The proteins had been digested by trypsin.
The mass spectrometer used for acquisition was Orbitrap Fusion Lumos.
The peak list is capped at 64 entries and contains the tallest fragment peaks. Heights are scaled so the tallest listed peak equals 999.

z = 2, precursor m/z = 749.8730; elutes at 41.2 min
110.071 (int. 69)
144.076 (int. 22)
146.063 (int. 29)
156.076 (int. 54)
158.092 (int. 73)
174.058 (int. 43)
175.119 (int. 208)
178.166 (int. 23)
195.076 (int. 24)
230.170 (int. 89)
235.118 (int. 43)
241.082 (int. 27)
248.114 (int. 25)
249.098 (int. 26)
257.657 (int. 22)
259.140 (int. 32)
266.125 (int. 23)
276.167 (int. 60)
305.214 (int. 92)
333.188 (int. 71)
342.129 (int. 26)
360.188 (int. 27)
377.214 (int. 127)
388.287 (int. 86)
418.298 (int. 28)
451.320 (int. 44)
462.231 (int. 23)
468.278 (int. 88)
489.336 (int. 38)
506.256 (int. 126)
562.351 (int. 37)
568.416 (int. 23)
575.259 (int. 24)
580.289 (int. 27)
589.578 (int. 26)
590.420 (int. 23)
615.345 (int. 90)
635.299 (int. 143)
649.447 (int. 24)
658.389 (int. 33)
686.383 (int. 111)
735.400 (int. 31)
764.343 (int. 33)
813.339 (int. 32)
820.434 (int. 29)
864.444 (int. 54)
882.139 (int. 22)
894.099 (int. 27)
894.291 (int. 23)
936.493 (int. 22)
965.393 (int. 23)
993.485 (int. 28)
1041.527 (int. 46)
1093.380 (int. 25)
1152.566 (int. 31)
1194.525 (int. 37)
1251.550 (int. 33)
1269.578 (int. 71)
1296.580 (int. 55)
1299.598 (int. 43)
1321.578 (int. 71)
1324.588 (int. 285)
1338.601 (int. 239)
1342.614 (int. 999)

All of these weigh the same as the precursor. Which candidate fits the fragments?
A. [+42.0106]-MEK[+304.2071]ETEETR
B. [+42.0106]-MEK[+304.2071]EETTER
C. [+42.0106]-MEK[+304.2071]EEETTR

[+42.0106]-MEK[+304.2071]EEETTR, candidate C.

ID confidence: 99%
Fragment assignments: 175.119: y1 | 276.167: y2 | 377.214: y3 | 506.256: y4 | 635.299: y5 | 764.343: y6 | 174.058: b1 | 735.400: b3 | 864.444: b4 | 993.485: b5 | 158.092: y1-NH3 | 259.140: y2-NH3 | 360.188: y3-NH3 | 146.063: a1 | 820.434: internal-EK[+304.2071]EE | 305.214: intact tag